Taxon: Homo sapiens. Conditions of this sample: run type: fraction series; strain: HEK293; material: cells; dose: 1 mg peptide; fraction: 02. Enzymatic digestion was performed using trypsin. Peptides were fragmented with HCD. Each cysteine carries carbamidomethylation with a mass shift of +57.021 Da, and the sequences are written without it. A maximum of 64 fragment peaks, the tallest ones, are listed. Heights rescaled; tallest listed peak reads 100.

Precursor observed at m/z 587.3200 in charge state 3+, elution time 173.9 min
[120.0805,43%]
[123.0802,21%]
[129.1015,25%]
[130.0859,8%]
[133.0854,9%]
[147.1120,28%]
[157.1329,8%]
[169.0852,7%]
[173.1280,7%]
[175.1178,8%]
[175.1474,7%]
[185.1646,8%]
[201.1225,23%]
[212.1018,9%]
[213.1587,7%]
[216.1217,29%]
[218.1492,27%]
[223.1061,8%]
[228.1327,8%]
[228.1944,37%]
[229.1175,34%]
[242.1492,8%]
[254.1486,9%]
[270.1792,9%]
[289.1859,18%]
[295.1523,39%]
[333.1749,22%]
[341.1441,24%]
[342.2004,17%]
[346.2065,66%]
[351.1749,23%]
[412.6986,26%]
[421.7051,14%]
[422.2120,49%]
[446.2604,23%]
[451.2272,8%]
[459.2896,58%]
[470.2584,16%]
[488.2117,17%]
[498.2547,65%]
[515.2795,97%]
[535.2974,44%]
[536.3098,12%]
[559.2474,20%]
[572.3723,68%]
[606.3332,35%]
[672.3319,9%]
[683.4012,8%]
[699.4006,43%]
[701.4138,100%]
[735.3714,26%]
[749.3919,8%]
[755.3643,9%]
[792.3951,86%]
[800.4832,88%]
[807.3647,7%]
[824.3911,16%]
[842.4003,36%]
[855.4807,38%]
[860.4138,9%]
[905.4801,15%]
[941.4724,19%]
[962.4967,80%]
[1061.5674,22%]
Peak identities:
  147.1120 y1 +K
  218.1492 y2 +A
  289.1859 y3 +A
  346.2065 y4 +G
  459.2896 y5 +I
  572.3723 y6 +L
  701.4138 y7 +E
  800.4832 y8 +V
  559.2474 b5
  672.3319 b6 +L
  860.4138 b8 +TS
  129.1015 y1-H2O
  130.0859 y1-NH3
  201.1225 y2-NH3
  683.4012 y7-H2O
  755.3643 b7-H2O
  842.4003 b8-H2O
  941.4724 b9-H2O
  242.1492 internal IGA
  341.1441 internal PNE
  342.2004 internal VEL
  488.2117 internal PNEF
  120.0805 imm(F)
Top candidate: APNEFLTSVVELIGAAK picked at isotope +1
Chance of being right: 0.90
Calculated monoisotopic mass: 1757.9564 Da; Share of listed intensity explained: 41%; Cleavages seen: 11 of 16; Observed mass: 1758.938 Da (M+1 peak)